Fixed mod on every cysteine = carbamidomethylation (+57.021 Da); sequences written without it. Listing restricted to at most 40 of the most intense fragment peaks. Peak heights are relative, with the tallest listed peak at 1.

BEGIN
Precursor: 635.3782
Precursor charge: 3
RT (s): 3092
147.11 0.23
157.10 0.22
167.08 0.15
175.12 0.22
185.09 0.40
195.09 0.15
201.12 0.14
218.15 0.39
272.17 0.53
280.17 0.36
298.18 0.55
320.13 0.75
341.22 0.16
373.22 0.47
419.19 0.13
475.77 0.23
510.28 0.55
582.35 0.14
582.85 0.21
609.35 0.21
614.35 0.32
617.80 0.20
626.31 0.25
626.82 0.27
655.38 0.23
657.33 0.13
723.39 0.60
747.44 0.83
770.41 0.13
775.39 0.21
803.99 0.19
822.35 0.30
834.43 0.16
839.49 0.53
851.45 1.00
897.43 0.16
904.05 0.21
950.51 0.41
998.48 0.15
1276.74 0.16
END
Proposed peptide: PSILPSKDVKPKPIADAK
Confidence in the match: very strong
Precursor error: -0.8 ppm
Backbone bonds with an ion: 8 of 17
Organism: Homo sapiens
Precursor neutral mass: 1903.113 Da
Residues the ladder does not order: P5-K10, P11-K12, P13-D16
Matched peaks: 747.44 [y14++] | 298.18 [b3] | 839.49 [y8] | 185.09 [b2] | 218.15 [y2] | 280.17 [b3-H2O] | 614.35 [y6] | 147.11 [y1] | 655.38 [internal PSKDVK] | 157.10 [a2] | 904.05 [y17++] | 803.99 [y15++] | 167.08 [b2-H2O] | 201.12 [y2-NH3] | 582.35 [y11-H2O++]

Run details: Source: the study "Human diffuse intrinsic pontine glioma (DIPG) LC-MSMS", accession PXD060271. The biological source of the sample is Homo sapiens. Protein cleavage by trypsin. Fragmentation was carried out by HCD, with Q Exactive HF as the instrument.